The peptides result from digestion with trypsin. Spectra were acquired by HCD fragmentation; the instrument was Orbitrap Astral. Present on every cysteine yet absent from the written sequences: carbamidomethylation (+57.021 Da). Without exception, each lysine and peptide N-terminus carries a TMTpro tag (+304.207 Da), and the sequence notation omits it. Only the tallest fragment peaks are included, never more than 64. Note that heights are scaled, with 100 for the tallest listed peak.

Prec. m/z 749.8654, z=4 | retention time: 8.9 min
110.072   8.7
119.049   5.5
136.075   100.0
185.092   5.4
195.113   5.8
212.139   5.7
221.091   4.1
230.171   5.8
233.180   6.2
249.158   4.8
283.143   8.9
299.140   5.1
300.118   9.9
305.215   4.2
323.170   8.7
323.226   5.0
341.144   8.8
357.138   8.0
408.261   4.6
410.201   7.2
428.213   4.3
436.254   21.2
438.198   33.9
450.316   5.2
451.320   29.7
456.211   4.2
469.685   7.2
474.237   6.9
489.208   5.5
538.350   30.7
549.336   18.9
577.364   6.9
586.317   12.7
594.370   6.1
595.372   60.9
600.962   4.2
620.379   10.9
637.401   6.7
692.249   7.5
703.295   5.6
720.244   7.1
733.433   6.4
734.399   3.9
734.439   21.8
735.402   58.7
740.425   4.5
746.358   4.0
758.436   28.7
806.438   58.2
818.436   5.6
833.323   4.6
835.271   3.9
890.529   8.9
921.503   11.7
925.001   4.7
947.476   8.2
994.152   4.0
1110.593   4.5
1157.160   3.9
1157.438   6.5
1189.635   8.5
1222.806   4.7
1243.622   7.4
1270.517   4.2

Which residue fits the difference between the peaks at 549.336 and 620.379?
The interval measures 71.043 and matches alanine (A), residue mass 71.037.

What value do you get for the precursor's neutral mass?
The neutral mass is 2995.432 Da, from (m/z − 1.00728) × 4.

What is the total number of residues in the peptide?
A total of 22 residues.

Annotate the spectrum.
Imm-Y = 136.075, int PS = 185.092, int PP = 195.113, int YG = 221.091, int DPS = 300.118, whole tag = 305.215, int PPQ = 323.170, int PQD = 341.144, a1 = 408.261, b1 = 436.254, int PPQD = 438.198, y1 = 451.320, y2 = 538.350, b2 = 549.336, y3-H2O = 577.364, y3 = 595.372, b3 = 620.379, b4 = 735.402, y4-H2O = 740.425, y4 = 758.436, b5 = 806.438, y5 = 921.503, b8-H2O = 1110.593, b9 = 1243.622

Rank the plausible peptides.
MLADAPPQDPSCCSGALYYGSK (prob. 99%)

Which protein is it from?
Inter-alpha-trypsin inhibitor heavy chain H2 (ITIH2, P19823), residues 639 to 660.

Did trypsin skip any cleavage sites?
No.

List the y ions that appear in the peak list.
y1, y2, y3, y4 and y5.